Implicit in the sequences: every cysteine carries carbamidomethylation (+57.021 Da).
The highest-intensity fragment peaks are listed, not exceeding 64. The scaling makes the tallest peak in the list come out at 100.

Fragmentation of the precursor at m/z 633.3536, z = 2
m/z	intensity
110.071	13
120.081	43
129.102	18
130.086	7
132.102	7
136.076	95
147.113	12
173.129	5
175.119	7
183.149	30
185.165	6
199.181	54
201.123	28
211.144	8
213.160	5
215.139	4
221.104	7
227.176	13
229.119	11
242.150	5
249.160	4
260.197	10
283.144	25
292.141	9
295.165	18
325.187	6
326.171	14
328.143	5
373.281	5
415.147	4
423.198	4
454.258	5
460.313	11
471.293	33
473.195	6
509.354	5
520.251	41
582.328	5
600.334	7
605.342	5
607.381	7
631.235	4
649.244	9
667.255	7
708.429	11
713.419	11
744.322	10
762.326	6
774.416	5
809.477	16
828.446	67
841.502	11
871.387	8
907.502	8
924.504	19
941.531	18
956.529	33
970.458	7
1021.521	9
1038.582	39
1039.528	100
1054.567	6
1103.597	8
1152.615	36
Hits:
1. ILDDTTFSILK [almost certain]
Chemical formula: C58H96N12O19; Bonds covered: 10 of 10; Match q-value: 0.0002; Termini: one end was not made by the enzyme; Stretches of unproven order: none
Labelled peaks:
imm. F 120.081
y1-H2O 129.102
y1-NH3 130.086
y1 147.113
a2 199.181
b2 227.176
y2 260.197
y3 373.281
y4 460.313
y5 607.381
y6 708.429
y7 809.477
y8 924.504
y9-H2O 1021.521
y9 1039.528
y10 1152.615

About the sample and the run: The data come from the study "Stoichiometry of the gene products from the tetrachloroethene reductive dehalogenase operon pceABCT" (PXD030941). The digestion used trypsin. Instrument = Orbitrap Exploris 480.